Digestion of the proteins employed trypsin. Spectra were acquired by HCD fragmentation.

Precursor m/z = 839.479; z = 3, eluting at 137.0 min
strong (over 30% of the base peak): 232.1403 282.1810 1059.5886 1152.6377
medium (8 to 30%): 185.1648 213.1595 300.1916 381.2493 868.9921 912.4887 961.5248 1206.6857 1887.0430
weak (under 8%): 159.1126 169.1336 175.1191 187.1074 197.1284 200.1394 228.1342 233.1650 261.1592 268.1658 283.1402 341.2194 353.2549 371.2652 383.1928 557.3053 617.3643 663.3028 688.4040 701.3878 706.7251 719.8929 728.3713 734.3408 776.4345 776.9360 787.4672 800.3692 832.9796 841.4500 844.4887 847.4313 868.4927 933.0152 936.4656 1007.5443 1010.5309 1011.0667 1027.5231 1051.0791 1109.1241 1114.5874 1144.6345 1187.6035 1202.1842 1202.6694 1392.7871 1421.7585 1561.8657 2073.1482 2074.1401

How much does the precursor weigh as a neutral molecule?
That works out to 2515.415 Da: (m/z − 1.00728) × 3.

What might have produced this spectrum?
IVSVPVGEALLGRVVDALGNPIDGR
ID confidence: near certain, 99%

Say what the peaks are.
* 159.1126 = int(VS-28)
* 169.1336 = int(VP-28)
* 175.1191 = y1
* 185.1648 = a2
* 187.1074 = int(VS)
* 197.1284 = int(VP)
* 213.1595 = b2
* 232.1403 = y2
* 282.1810 = b3-18
* 300.1916 = b3
* 381.2493 = b4-18
* 383.1928 = int(PVGE)
* 557.3053 = y5
* 719.8929 = y14^2
* 728.3713 = y7
* 776.4345 = y15^2
* 776.9360 = y15^2+i
* 832.9796 = y16^2
* 841.4500 = y8
* 868.4927 = y17^2
* 868.9921 = y17^2+i
* 912.4887 = y9
* 933.0152 = y18^2
* 961.5248 = y19^2
* 1011.0667 = y20^2
* 1027.5231 = y10
* 1051.0791 = y21-17^2
* 1059.5886 = y21^2
* 1109.1241 = y22^2
* 1152.6377 = y23^2
* 1202.1842 = y24^2
* 1421.7585 = y14-17

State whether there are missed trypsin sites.
1 found, after R13.

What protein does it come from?
ATP synthase subunit alpha (atpA, Q6MGM5, Bdellovibrio bacteriovorus), residues 96 to 120.

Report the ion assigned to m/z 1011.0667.
m/z 1011.0667 corresponds to y20^2, i.e. the last 20 residues (VGEALLGRVVDALGNPIDGR), charge 2+.

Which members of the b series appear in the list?
b2 and b3.